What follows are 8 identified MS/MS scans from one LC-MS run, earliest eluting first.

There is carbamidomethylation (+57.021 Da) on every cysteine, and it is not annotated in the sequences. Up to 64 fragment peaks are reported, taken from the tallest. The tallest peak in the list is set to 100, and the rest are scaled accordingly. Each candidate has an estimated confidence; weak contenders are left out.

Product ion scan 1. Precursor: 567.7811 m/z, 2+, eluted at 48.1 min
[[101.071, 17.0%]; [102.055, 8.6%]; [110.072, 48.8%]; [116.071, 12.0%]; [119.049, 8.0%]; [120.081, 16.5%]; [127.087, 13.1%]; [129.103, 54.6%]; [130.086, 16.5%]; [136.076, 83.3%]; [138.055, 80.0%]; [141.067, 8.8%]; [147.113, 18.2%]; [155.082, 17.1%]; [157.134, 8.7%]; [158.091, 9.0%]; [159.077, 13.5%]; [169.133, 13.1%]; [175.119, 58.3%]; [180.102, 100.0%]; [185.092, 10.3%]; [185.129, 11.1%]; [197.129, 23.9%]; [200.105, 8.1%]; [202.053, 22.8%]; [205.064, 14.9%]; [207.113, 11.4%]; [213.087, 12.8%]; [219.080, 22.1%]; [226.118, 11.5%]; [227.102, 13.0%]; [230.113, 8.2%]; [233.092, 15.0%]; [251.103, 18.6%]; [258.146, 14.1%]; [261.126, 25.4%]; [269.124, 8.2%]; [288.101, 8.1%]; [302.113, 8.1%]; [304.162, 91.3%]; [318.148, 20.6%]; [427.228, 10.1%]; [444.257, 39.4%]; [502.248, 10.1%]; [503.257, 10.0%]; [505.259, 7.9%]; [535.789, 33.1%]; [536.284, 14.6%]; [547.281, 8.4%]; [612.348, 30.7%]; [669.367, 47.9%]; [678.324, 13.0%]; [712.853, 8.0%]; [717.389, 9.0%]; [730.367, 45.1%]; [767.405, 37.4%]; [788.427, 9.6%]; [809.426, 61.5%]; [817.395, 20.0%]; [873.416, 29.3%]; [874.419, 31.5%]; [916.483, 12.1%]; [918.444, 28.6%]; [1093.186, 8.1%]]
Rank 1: AM[+15.9949]QAQITAER [probable, 90%]
Chemical formula: C45H79N15O17S | Calculated monoisotopic mass: 1133.5499 Da | Neutral mass: 1133.548 Da
Fragment assignments:
[[101.071, 17.0%] <Q immonium>; [102.055, 8.6%] <E immonium>; [110.072, 48.8%] <none>; [116.071, 12.0%] <none>; [119.049, 8.0%] <none>; [120.081, 16.5%] <none>; [127.087, 13.1%] <none>; [129.103, 54.6%] <none>; [130.086, 16.5%] <none>; [136.076, 83.3%] <none>; [138.055, 80.0%] <none>; [141.067, 8.8%] <none>; [147.113, 18.2%] <none>; [155.082, 17.1%] <b2-CH4SO>; [157.134, 8.7%] <none>; [158.091, 9.0%] <y1-NH3>; [159.077, 13.5%] <none>; [169.133, 13.1%] <none>; [175.119, 58.3%] <y1>; [180.102, 100.0%] <none>; [185.092, 10.3%] <none>; [185.129, 11.1%] <none>; [197.129, 23.9%] <none>; [200.105, 8.1%] <none>; [202.053, 22.8%] <none>; [205.064, 14.9%] <none>; [207.113, 11.4%] <none>; [213.087, 12.8%] <none>; [219.080, 22.1%] <b2>; [226.118, 11.5%] <none>; [227.102, 13.0%] <none>; [230.113, 8.2%] <none>; [233.092, 15.0%] <none>; [251.103, 18.6%] <none>; [258.146, 14.1%] <none>; [261.126, 25.4%] <none>; [269.124, 8.2%] <none>; [288.101, 8.1%] <none>; [302.113, 8.1%] <none>; [304.162, 91.3%] <y2>; [318.148, 20.6%] <none>; [427.228, 10.1%] <none>; [444.257, 39.4%] <none>; [502.248, 10.1%] <none>; [503.257, 10.0%] <none>; [505.259, 7.9%] <none>; [535.789, 33.1%] <none>; [536.284, 14.6%] <none>; [547.281, 8.4%] <none>; [612.348, 30.7%] <none>; [669.367, 47.9%] <none>; [678.324, 13.0%] <none>; [712.853, 8.0%] <none>; [717.389, 9.0%] <y6>; [730.367, 45.1%] <none>; [767.405, 37.4%] <b8-CH4SO>; [788.427, 9.6%] <y7>; [809.426, 61.5%] <none>; [817.395, 20.0%] <none>; [873.416, 29.3%] <none>; [874.419, 31.5%] <none>; [916.483, 12.1%] <y8>; [918.444, 28.6%] <none>; [1093.186, 8.1%] <none>]
Apparently also in the isolation window: IM[+15.9949]GM[+15.9949]GPAPATR [z=2] - b2 261.13, b3 318.15, y4 444.26, y6 612.35, y7 669.37

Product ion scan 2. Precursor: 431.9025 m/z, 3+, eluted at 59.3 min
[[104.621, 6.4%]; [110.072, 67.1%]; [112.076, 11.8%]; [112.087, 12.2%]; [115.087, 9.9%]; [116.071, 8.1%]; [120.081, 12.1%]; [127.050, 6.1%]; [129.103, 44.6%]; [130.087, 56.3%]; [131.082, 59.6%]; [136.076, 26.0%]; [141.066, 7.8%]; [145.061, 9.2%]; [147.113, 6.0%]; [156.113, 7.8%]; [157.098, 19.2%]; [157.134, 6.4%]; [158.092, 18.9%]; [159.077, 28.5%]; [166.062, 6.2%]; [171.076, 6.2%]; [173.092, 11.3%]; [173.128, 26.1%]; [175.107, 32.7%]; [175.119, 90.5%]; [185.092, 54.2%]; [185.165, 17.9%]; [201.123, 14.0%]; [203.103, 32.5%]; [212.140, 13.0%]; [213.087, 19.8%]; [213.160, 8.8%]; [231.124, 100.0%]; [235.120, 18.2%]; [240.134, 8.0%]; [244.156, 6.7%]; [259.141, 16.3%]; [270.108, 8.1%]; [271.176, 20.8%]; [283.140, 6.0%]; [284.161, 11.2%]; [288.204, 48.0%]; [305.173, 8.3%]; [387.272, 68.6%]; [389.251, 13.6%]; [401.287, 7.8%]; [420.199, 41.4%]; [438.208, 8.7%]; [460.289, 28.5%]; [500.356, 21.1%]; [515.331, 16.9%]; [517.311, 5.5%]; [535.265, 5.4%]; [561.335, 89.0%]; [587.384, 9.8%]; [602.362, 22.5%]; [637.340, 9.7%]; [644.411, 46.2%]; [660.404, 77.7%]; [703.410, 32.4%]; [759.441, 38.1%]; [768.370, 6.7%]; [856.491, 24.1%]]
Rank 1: DGKHPDGSLVLR [confident, 99%]
Chemical formula: C55H92N18O18 | Calculated monoisotopic mass: 1292.6837 Da | Neutral mass: 1292.686 Da
Fragment assignments:
[[104.621, 6.4%] <none>; [110.072, 67.1%] <H immonium>; [112.076, 11.8%] <none>; [112.087, 12.2%] <R-NH3 immonium>; [115.087, 9.9%] <none>; [116.071, 8.1%] <none>; [120.081, 12.1%] <none>; [127.050, 6.1%] <none>; [129.103, 44.6%] <none>; [130.087, 56.3%] <none>; [131.082, 59.6%] <none>; [136.076, 26.0%] <none>; [141.066, 7.8%] <none>; [145.061, 9.2%] <a2>; [147.113, 6.0%] <none>; [156.113, 7.8%] <none>; [157.098, 19.2%] <none>; [157.134, 6.4%] <none>; [158.092, 18.9%] <y1-NH3>; [159.077, 28.5%] <none>; [166.062, 6.2%] <none>; [171.076, 6.2%] <none>; [173.092, 11.3%] <none>; [173.128, 26.1%] <none>; [175.107, 32.7%] <none>; [175.119, 90.5%] <y1>; [185.092, 54.2%] <none>; [185.165, 17.9%] <none>; [201.123, 14.0%] <none>; [203.103, 32.5%] <none>; [212.140, 13.0%] <none>; [213.087, 19.8%] <none>; [213.160, 8.8%] <none>; [231.124, 100.0%] <none>; [235.120, 18.2%] <none>; [240.134, 8.0%] <none>; [244.156, 6.7%] <none>; [259.141, 16.3%] <none>; [270.108, 8.1%] <PDG internal>; [271.176, 20.8%] <y2-NH3>; [283.140, 6.0%] <b3-H2O>; [284.161, 11.2%] <none>; [288.204, 48.0%] <y2>; [305.173, 8.3%] <none>; [387.272, 68.6%] <y3>; [389.251, 13.6%] <none>; [401.287, 7.8%] <none>; [420.199, 41.4%] <b4-H2O>; [438.208, 8.7%] <b4>; [460.289, 28.5%] <none>; [500.356, 21.1%] <y4>; [515.331, 16.9%] <none>; [517.311, 5.5%] <none>; [535.265, 5.4%] <b5>; [561.335, 89.0%] <none>; [587.384, 9.8%] <y5>; [602.362, 22.5%] <none>; [637.340, 9.7%] <none>; [644.411, 46.2%] <y6>; [660.404, 77.7%] <none>; [703.410, 32.4%] <none>; [759.441, 38.1%] <y7>; [768.370, 6.7%] <none>; [856.491, 24.1%] <y8>]

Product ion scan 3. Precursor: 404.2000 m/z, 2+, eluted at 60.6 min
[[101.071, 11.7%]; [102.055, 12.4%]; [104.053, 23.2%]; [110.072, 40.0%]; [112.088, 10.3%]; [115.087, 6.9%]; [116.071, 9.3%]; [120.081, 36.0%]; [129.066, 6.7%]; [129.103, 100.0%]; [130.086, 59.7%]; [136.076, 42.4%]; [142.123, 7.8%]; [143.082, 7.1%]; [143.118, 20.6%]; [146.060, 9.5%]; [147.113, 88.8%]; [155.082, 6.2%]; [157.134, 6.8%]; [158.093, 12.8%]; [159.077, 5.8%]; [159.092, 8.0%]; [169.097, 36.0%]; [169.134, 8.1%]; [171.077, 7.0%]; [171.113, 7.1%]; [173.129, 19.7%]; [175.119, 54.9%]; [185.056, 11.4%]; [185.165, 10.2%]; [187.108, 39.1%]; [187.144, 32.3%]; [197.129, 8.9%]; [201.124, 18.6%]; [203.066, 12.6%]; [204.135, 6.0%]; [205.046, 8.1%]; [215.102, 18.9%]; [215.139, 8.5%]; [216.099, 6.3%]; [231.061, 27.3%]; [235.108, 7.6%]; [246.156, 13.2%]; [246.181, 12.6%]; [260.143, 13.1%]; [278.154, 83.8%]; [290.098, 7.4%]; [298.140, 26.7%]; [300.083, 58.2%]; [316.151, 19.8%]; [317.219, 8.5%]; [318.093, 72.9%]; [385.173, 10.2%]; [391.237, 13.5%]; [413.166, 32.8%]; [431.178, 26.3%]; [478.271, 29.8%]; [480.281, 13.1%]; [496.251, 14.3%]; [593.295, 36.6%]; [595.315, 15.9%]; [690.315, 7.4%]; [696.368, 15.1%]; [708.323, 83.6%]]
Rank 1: VDDSLMK [confident, 99%]
Chemical formula: C33H58N8O13S | Calculated monoisotopic mass: 806.3844 Da | Neutral mass: 806.385 Da
Fragment assignments:
[[101.071, 11.7%] <none>; [102.055, 12.4%] <none>; [104.053, 23.2%] <M immonium>; [110.072, 40.0%] <none>; [112.088, 10.3%] <none>; [115.087, 6.9%] <none>; [116.071, 9.3%] <none>; [120.081, 36.0%] <none>; [129.066, 6.7%] <none>; [129.103, 100.0%] <y1-H2O>; [130.086, 59.7%] <y1-NH3>; [136.076, 42.4%] <none>; [142.123, 7.8%] <none>; [143.082, 7.1%] <none>; [143.118, 20.6%] <none>; [146.060, 9.5%] <none>; [147.113, 88.8%] <y1>; [155.082, 6.2%] <none>; [157.134, 6.8%] <none>; [158.093, 12.8%] <none>; [159.077, 5.8%] <none>; [159.092, 8.0%] <none>; [169.097, 36.0%] <none>; [169.134, 8.1%] <none>; [171.077, 7.0%] <none>; [171.113, 7.1%] <none>; [173.129, 19.7%] <none>; [175.119, 54.9%] <none>; [185.056, 11.4%] <none>; [185.165, 10.2%] <none>; [187.108, 39.1%] <a2>; [187.144, 32.3%] <none>; [197.129, 8.9%] <none>; [201.124, 18.6%] <none>; [203.066, 12.6%] <none>; [204.135, 6.0%] <none>; [205.046, 8.1%] <none>; [215.102, 18.9%] <b2>; [215.139, 8.5%] <none>; [216.099, 6.3%] <none>; [231.061, 27.3%] <none>; [235.108, 7.6%] <none>; [246.156, 13.2%] <none>; [246.181, 12.6%] <none>; [260.143, 13.1%] <y2-H2O>; [278.154, 83.8%] <y2>; [290.098, 7.4%] <none>; [298.140, 26.7%] <DSL-H2O internal>; [300.083, 58.2%] <DDS-H2O internal>; [316.151, 19.8%] <DSL internal>; [317.219, 8.5%] <none>; [318.093, 72.9%] <DDS internal>; [385.173, 10.2%] <none>; [391.237, 13.5%] <y3>; [413.166, 32.8%] <none>; [431.178, 26.3%] <DDSL internal>; [478.271, 29.8%] <y4>; [480.281, 13.1%] <none>; [496.251, 14.3%] <none>; [593.295, 36.6%] <y5>; [595.315, 15.9%] <none>; [690.315, 7.4%] <y6-H2O>; [696.368, 15.1%] <none>; [708.323, 83.6%] <y6>]

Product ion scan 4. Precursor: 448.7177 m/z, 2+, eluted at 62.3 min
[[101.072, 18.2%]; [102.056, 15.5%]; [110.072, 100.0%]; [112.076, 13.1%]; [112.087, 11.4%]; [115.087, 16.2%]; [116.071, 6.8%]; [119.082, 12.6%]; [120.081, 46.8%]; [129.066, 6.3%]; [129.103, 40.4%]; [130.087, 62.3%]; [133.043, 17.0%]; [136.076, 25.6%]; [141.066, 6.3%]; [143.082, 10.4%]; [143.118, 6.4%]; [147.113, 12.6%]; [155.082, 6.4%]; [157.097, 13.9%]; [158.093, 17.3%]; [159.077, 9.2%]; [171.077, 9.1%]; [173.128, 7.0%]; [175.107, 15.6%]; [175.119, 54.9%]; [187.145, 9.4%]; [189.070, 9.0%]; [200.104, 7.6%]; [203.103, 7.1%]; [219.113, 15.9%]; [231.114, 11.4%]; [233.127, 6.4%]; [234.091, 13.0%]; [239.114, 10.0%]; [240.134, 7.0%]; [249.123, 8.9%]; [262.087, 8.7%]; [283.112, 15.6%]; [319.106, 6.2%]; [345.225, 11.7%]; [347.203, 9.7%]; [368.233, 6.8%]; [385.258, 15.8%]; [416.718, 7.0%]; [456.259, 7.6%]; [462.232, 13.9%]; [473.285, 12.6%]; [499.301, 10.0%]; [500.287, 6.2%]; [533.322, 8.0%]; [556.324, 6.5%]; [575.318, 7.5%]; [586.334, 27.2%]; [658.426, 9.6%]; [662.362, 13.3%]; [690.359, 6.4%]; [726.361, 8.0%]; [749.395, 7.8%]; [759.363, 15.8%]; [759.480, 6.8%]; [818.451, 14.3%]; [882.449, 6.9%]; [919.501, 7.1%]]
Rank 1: M[+15.9949]YSNPLR [confident, 99%]
Chemical formula: C38H61N11O12S | Calculated monoisotopic mass: 895.4222 Da | Neutral mass: 895.421 Da
Fragment assignments:
[[101.072, 18.2%] <none>; [102.056, 15.5%] <none>; [110.072, 100.0%] <none>; [112.076, 13.1%] <none>; [112.087, 11.4%] <R-NH3 immonium>; [115.087, 16.2%] <none>; [116.071, 6.8%] <none>; [119.082, 12.6%] <none>; [120.081, 46.8%] <none>; [129.066, 6.3%] <none>; [129.103, 40.4%] <none>; [130.087, 62.3%] <none>; [133.043, 17.0%] <none>; [136.076, 25.6%] <Y immonium>; [141.066, 6.3%] <none>; [143.082, 10.4%] <none>; [143.118, 6.4%] <none>; [147.113, 12.6%] <none>; [155.082, 6.4%] <none>; [157.097, 13.9%] <none>; [158.093, 17.3%] <y1-NH3>; [159.077, 9.2%] <none>; [171.077, 9.1%] <none>; [173.128, 7.0%] <none>; [175.107, 15.6%] <none>; [175.119, 54.9%] <y1>; [187.145, 9.4%] <none>; [189.070, 9.0%] <none>; [200.104, 7.6%] <none>; [203.103, 7.1%] <none>; [219.113, 15.9%] <none>; [231.114, 11.4%] <none>; [233.127, 6.4%] <none>; [234.091, 13.0%] <none>; [239.114, 10.0%] <none>; [240.134, 7.0%] <none>; [249.123, 8.9%] <none>; [262.087, 8.7%] <none>; [283.112, 15.6%] <a2>; [319.106, 6.2%] <none>; [345.225, 11.7%] <none>; [347.203, 9.7%] <none>; [368.233, 6.8%] <y3-NH3>; [385.258, 15.8%] <y3>; [416.718, 7.0%] <p-CH4SO++>; [456.259, 7.6%] <none>; [462.232, 13.9%] <none>; [473.285, 12.6%] <none>; [499.301, 10.0%] <y4>; [500.287, 6.2%] <none>; [533.322, 8.0%] <none>; [556.324, 6.5%] <none>; [575.318, 7.5%] <none>; [586.334, 27.2%] <y5>; [658.426, 9.6%] <none>; [662.362, 13.3%] <none>; [690.359, 6.4%] <none>; [726.361, 8.0%] <none>; [749.395, 7.8%] <y6>; [759.363, 15.8%] <none>; [759.480, 6.8%] <none>; [818.451, 14.3%] <none>; [882.449, 6.9%] <none>; [919.501, 7.1%] <none>]

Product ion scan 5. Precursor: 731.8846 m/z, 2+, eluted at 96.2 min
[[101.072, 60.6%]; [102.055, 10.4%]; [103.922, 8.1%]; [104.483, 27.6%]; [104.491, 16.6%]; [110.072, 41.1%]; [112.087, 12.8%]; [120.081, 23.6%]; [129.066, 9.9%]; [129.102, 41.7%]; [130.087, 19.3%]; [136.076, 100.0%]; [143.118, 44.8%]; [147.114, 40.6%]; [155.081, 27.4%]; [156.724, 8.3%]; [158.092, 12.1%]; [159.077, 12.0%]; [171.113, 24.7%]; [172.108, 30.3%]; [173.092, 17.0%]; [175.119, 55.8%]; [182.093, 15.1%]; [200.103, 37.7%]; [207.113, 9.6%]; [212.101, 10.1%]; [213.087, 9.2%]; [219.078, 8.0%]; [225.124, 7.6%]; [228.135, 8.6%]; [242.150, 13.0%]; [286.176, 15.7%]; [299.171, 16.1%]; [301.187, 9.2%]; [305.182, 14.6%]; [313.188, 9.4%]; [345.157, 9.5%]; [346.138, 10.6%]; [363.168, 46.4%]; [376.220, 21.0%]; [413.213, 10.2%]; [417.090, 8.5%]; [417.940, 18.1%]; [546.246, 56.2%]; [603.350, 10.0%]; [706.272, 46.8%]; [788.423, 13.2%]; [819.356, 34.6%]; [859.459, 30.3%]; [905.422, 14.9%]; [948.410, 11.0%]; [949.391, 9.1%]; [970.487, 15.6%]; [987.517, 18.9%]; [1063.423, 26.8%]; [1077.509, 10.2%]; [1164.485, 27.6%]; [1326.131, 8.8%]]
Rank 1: QAYLQAANAGVASAK [confident, 99%]
Chemical formula: C63H103N19O21 | Calculated monoisotopic mass: 1461.7576 Da | Neutral mass: 1461.755 Da
Fragment assignments:
[[101.072, 60.6%] <a1>; [102.055, 10.4%] <none>; [103.922, 8.1%] <none>; [104.483, 27.6%] <none>; [104.491, 16.6%] <none>; [110.072, 41.1%] <none>; [112.087, 12.8%] <none>; [120.081, 23.6%] <none>; [129.066, 9.9%] <none>; [129.102, 41.7%] <y1-H2O>; [130.087, 19.3%] <y1-NH3>; [136.076, 100.0%] <Y immonium>; [143.118, 44.8%] <none>; [147.114, 40.6%] <y1>; [155.081, 27.4%] <none>; [156.724, 8.3%] <none>; [158.092, 12.1%] <none>; [159.077, 12.0%] <none>; [171.113, 24.7%] <none>; [172.108, 30.3%] <a2>; [173.092, 17.0%] <none>; [175.119, 55.8%] <none>; [182.093, 15.1%] <b2-H2O>; [200.103, 37.7%] <b2>; [207.113, 9.6%] <none>; [212.101, 10.1%] <none>; [213.087, 9.2%] <none>; [219.078, 8.0%] <none>; [225.124, 7.6%] <none>; [228.135, 8.6%] <AGV internal>; [242.150, 13.0%] <none>; [286.176, 15.7%] <none>; [299.171, 16.1%] <AGVA internal>; [301.187, 9.2%] <none>; [305.182, 14.6%] <y3>; [313.188, 9.4%] <LQA internal>; [345.157, 9.5%] <b3-H2O>; [346.138, 10.6%] <b3-NH3>; [363.168, 46.4%] <b3>; [376.220, 21.0%] <y4>; [413.213, 10.2%] <none>; [417.090, 8.5%] <none>; [417.940, 18.1%] <none>; [546.246, 56.2%] <none>; [603.350, 10.0%] <y7>; [706.272, 46.8%] <none>; [788.423, 13.2%] <y9>; [819.356, 34.6%] <none>; [859.459, 30.3%] <y10>; [905.422, 14.9%] <none>; [948.410, 11.0%] <none>; [949.391, 9.1%] <none>; [970.487, 15.6%] <b10-H2O>; [987.517, 18.9%] <y11>; [1063.423, 26.8%] <none>; [1077.509, 10.2%] <none>; [1164.485, 27.6%] <none>; [1326.131, 8.8%] <none>]

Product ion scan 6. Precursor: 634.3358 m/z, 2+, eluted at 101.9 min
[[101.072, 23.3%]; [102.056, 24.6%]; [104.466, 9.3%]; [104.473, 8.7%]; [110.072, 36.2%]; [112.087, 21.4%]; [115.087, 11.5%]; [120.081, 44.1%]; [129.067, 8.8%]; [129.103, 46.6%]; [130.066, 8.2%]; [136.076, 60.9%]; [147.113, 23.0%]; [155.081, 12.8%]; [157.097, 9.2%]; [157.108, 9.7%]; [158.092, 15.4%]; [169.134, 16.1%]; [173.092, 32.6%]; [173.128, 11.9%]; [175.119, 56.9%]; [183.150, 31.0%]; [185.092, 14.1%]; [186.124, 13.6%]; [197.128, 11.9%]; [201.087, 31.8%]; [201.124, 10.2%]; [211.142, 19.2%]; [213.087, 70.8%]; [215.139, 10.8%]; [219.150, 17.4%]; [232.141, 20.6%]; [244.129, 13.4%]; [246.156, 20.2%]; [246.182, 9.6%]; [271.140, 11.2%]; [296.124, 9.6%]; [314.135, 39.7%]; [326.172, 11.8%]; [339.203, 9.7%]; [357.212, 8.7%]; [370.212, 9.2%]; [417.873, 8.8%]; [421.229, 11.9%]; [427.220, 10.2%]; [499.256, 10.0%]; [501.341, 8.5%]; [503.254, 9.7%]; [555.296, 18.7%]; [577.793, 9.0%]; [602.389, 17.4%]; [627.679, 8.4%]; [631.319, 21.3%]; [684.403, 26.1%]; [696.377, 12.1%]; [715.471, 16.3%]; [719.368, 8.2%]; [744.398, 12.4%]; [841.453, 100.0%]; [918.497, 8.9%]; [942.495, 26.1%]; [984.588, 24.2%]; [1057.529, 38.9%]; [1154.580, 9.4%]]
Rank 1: LPDTPLQQEAR [confident, 99%]
Chemical formula: C54H90N16O19 | Calculated monoisotopic mass: 1266.6568 Da | Neutral mass: 1266.657 Da
Fragment assignments:
[[101.072, 23.3%] <Q immonium>; [102.056, 24.6%] <E immonium>; [104.466, 9.3%] <none>; [104.473, 8.7%] <none>; [110.072, 36.2%] <none>; [112.087, 21.4%] <R-NH3 immonium>; [115.087, 11.5%] <none>; [120.081, 44.1%] <none>; [129.067, 8.8%] <none>; [129.103, 46.6%] <none>; [130.066, 8.2%] <none>; [136.076, 60.9%] <none>; [147.113, 23.0%] <none>; [155.081, 12.8%] <none>; [157.097, 9.2%] <none>; [157.108, 9.7%] <y1-H2O>; [158.092, 15.4%] <y1-NH3>; [169.134, 16.1%] <none>; [173.092, 32.6%] <none>; [173.128, 11.9%] <none>; [175.119, 56.9%] <y1>; [183.150, 31.0%] <a2>; [185.092, 14.1%] <none>; [186.124, 13.6%] <none>; [197.128, 11.9%] <none>; [201.087, 31.8%] <none>; [201.124, 10.2%] <none>; [211.142, 19.2%] <b2>; [213.087, 70.8%] <none>; [215.139, 10.8%] <none>; [219.150, 17.4%] <none>; [232.141, 20.6%] <none>; [244.129, 13.4%] <none>; [246.156, 20.2%] <y2>; [246.182, 9.6%] <none>; [271.140, 11.2%] <none>; [296.124, 9.6%] <PDT-H2O internal>; [314.135, 39.7%] <PDT internal>; [326.172, 11.8%] <b3>; [339.203, 9.7%] <PLQ internal>; [357.212, 8.7%] <none>; [370.212, 9.2%] <LQQ internal>; [417.873, 8.8%] <none>; [421.229, 11.9%] <y7++>; [427.220, 10.2%] <b4>; [499.256, 10.0%] <none>; [501.341, 8.5%] <none>; [503.254, 9.7%] <y4>; [555.296, 18.7%] <none>; [577.793, 9.0%] <y10++>; [602.389, 17.4%] <none>; [627.679, 8.4%] <none>; [631.319, 21.3%] <y5>; [684.403, 26.1%] <none>; [696.377, 12.1%] <none>; [715.471, 16.3%] <none>; [719.368, 8.2%] <none>; [744.398, 12.4%] <y6>; [841.453, 100.0%] <y7>; [918.497, 8.9%] <none>; [942.495, 26.1%] <y8>; [984.588, 24.2%] <none>; [1057.529, 38.9%] <y9>; [1154.580, 9.4%] <y10>]

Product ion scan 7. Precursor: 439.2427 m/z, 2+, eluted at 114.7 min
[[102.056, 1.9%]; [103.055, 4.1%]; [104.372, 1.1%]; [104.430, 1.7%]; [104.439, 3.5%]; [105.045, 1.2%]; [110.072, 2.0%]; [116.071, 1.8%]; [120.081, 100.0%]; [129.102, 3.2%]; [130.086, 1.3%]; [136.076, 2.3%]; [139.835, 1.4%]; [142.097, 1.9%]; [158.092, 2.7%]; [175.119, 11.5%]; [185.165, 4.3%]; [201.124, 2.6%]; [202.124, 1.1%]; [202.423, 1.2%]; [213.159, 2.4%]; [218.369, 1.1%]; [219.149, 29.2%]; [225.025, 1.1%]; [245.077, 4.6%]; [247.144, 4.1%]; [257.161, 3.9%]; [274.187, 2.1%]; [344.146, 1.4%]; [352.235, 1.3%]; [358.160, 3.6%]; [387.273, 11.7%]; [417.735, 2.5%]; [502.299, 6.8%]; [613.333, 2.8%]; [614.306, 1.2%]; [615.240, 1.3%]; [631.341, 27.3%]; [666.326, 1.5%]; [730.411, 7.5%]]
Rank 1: FVEDLVR [confident, 99%]
Chemical formula: C40H64N10O12 | Calculated monoisotopic mass: 876.4705 Da | Neutral mass: 876.471 Da
Fragment assignments:
[[102.056, 1.9%] <E immonium>; [103.055, 4.1%] <none>; [104.372, 1.1%] <none>; [104.430, 1.7%] <none>; [104.439, 3.5%] <none>; [105.045, 1.2%] <none>; [110.072, 2.0%] <none>; [116.071, 1.8%] <none>; [120.081, 100.0%] <F immonium>; [129.102, 3.2%] <none>; [130.086, 1.3%] <none>; [136.076, 2.3%] <none>; [139.835, 1.4%] <none>; [142.097, 1.9%] <none>; [158.092, 2.7%] <y1-NH3>; [175.119, 11.5%] <y1>; [185.165, 4.3%] <LV-CO internal>; [201.124, 2.6%] <none>; [202.124, 1.1%] <none>; [202.423, 1.2%] <none>; [213.159, 2.4%] <LV internal>; [218.369, 1.1%] <none>; [219.149, 29.2%] <a2>; [225.025, 1.1%] <none>; [245.077, 4.6%] <ED internal>; [247.144, 4.1%] <b2>; [257.161, 3.9%] <y2-NH3>; [274.187, 2.1%] <y2>; [344.146, 1.4%] <VED internal>; [352.235, 1.3%] <none>; [358.160, 3.6%] <EDL internal>; [387.273, 11.7%] <y3>; [417.735, 2.5%] <none>; [502.299, 6.8%] <y4>; [613.333, 2.8%] <y5-H2O>; [614.306, 1.2%] <none>; [615.240, 1.3%] <none>; [631.341, 27.3%] <y5>; [666.326, 1.5%] <none>; [730.411, 7.5%] <y6>]

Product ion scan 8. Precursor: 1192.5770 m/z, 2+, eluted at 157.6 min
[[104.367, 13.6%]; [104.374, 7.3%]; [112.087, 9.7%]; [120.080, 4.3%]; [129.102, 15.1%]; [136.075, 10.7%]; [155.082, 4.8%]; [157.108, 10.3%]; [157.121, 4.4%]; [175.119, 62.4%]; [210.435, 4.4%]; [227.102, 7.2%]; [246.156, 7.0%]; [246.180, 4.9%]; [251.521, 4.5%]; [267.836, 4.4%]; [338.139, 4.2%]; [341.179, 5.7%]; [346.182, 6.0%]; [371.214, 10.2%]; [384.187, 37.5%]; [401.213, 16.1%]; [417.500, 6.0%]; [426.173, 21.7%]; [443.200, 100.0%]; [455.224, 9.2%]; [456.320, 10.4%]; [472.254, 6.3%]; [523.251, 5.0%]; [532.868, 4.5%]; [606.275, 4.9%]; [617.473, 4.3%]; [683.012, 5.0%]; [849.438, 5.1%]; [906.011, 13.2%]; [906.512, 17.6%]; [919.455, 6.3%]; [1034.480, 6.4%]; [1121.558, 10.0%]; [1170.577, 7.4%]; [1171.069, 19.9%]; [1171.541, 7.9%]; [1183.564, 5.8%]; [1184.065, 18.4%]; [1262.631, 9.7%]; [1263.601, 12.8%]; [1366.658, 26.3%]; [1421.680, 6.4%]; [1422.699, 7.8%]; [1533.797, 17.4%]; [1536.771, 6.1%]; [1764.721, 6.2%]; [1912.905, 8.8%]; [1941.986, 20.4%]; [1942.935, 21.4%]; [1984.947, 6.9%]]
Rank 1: RGNDYSLLNTESANLTYAPER [probable, 90%]
Chemical formula: C101H158N30O37 | Calculated monoisotopic mass: 2383.1404 Da | Neutral mass: 2383.139 Da
Fragment assignments:
[[104.367, 13.6%] <none>; [104.374, 7.3%] <none>; [112.087, 9.7%] <R-NH3 immonium>; [120.080, 4.3%] <none>; [129.102, 15.1%] <none>; [136.075, 10.7%] <Y immonium>; [155.082, 4.8%] <none>; [157.108, 10.3%] <y1-H2O>; [157.121, 4.4%] <none>; [175.119, 62.4%] <y1>; [210.435, 4.4%] <none>; [227.102, 7.2%] <PE internal>; [246.156, 7.0%] <none>; [246.180, 4.9%] <none>; [251.521, 4.5%] <none>; [267.836, 4.4%] <none>; [338.139, 4.2%] <none>; [341.179, 5.7%] <none>; [346.182, 6.0%] <none>; [371.214, 10.2%] <none>; [384.187, 37.5%] <y3-NH3>; [401.213, 16.1%] <y3>; [417.500, 6.0%] <none>; [426.173, 21.7%] <b4-NH3>; [443.200, 100.0%] <b4>; [455.224, 9.2%] <y4-NH3>; [456.320, 10.4%] <none>; [472.254, 6.3%] <y4>; [523.251, 5.0%] <none>; [532.868, 4.5%] <none>; [606.275, 4.9%] <b5>; [617.473, 4.3%] <none>; [683.012, 5.0%] <none>; [849.438, 5.1%] <y7>; [906.011, 13.2%] <none>; [906.512, 17.6%] <none>; [919.455, 6.3%] <b8>; [1034.480, 6.4%] <none>; [1121.558, 10.0%] <y10>; [1170.577, 7.4%] <none>; [1171.069, 19.9%] <none>; [1171.541, 7.9%] <none>; [1183.564, 5.8%] <p-H2O++>; [1184.065, 18.4%] <p-NH3++>; [1262.631, 9.7%] <none>; [1263.601, 12.8%] <b11>; [1366.658, 26.3%] <none>; [1421.680, 6.4%] <b13>; [1422.699, 7.8%] <none>; [1533.797, 17.4%] <none>; [1536.771, 6.1%] <none>; [1764.721, 6.2%] <none>; [1912.905, 8.8%] <b17>; [1941.986, 20.4%] <y17>; [1942.935, 21.4%] <none>; [1984.947, 6.9%] <none>]

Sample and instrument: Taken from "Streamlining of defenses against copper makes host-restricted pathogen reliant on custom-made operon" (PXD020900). This one is from Bordetella bronchiseptica. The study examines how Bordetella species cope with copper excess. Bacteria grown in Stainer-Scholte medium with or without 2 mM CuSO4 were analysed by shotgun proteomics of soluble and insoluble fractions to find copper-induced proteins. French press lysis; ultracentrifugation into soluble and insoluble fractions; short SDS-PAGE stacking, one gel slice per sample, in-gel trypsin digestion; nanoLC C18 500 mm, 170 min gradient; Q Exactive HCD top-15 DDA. Conditions of this sample: material: cells; medium: Stainer-Scholte medium. The protease used was trypsin. The peptides were measured on Q Exactive.